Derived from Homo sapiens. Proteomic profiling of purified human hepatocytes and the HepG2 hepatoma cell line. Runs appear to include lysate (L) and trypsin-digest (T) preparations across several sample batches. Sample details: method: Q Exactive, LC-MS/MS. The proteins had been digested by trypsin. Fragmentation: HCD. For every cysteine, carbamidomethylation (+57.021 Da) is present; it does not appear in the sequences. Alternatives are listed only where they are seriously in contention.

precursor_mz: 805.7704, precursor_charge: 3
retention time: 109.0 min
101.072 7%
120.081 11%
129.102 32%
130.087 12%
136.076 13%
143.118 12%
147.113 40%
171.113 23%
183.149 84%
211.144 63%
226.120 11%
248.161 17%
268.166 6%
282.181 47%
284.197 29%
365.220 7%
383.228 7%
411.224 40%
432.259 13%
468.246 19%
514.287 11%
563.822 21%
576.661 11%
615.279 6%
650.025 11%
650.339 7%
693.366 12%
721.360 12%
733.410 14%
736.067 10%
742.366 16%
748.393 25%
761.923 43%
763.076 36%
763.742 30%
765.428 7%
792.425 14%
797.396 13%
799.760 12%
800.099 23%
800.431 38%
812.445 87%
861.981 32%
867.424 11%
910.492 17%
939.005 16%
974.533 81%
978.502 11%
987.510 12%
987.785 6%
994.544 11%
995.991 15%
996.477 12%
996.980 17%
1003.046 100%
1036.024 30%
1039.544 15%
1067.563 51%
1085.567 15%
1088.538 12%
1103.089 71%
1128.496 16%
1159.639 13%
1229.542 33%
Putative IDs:
1) PLAEGPQVTGPIEVPAARAEERK [firm]
Modifications: none; Formula: C105H175N31O34; Monoisotopic mass: 2414.2918 Da; Mass error: -1.0 ppm; Explained intensity: 65%; Taxon: Homo sapiens
Fragment matches:
imm. Q	101.072
y1-H2O	129.102
y1-NH3	130.087
y1	147.113
a2	183.149
b2	211.144
internal-PQ	226.120
internal-GPI	268.166
b3	282.181
a4	383.228
b4	411.224
y3	432.259
b5	468.246
y9^2+	514.287
y10^2+	563.822
b7	693.366
y13^2+	733.410
y14^2+	761.923
b8	792.425
prec-H2O^3+	799.760
prec-NH3^3+	800.099
prec-NH3^3+ isotope	800.431
y15^2+	812.445
y16^2+	861.981
y18^2+	974.533
y19-NH3^2+	994.544
y19^2+	1003.046
y20^2+	1067.563
y21^2+	1103.089
y22^2+	1159.639